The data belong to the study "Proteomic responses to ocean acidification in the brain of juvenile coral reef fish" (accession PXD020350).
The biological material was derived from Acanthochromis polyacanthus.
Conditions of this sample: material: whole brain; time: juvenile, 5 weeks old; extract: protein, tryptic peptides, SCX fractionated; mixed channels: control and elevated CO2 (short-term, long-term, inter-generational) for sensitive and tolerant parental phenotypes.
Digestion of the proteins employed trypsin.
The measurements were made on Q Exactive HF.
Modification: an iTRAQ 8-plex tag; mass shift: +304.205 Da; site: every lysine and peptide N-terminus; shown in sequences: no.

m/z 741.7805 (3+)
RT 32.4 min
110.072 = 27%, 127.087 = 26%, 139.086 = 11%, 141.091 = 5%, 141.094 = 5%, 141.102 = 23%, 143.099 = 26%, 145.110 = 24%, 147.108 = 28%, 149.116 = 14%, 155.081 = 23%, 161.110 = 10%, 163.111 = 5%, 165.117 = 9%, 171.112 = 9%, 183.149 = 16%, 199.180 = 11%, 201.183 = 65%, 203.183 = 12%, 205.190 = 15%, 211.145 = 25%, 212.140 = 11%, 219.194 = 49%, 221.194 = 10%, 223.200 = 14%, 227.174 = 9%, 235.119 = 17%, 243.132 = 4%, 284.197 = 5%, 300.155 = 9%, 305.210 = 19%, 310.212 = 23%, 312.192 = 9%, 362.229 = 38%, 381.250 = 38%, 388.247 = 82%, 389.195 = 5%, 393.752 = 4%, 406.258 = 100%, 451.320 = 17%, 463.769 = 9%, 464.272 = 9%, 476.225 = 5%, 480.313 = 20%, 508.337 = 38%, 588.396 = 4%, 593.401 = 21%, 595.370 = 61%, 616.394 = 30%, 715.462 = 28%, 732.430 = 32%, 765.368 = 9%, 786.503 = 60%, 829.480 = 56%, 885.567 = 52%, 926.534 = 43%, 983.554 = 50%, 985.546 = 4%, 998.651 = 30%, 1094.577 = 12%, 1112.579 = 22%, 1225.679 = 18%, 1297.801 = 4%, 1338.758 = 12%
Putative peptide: TPLVAVLLEGPPHSGK
Match confidence: confident
Mods: only the fixed ones
Error: -2.3 ppm
Bond coverage: 13 of 15
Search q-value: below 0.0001
Precursor neutral mass: 2222.320 Da
Stretches of unproven order: P2-L3, L8-E9
Fragment ions: 110.072 is Imm-H | 127.087 is GP-CO internal | 155.081 is GP internal | 171.112 is VA internal | 183.149 is PL-CO internal | 199.180 is LL-CO internal | 211.145 is PL internal | 227.174 is LL internal | 235.119 is PH internal | 243.132 is LE internal | 284.197 is LVA internal | 300.155 is LEG internal | 305.210 is whole tag | 310.212 is PLV internal | 381.250 is PLVA internal | 389.195 is GPPH internal | 406.258 is b1 | 451.320 is y1 | 463.769 is y6²⁺ | 464.272 is y6²⁺ M+1 | 476.225 is PPHSG internal | 480.313 is PLVAV internal | 508.337 is y2 | 588.396 is a3 | 593.401 is PLVAVL internal | 595.370 is y3 | 616.394 is b3 | 715.462 is b4 | 732.430 is y4 | 786.503 is b5 | 829.480 is y5 | 885.567 is b6 | 926.534 is y6 | 983.554 is y7 | 998.651 is b7 | 1094.577 is y8-H2O | 1225.679 is y9 | 1297.801 is b10 | 1338.758 is y10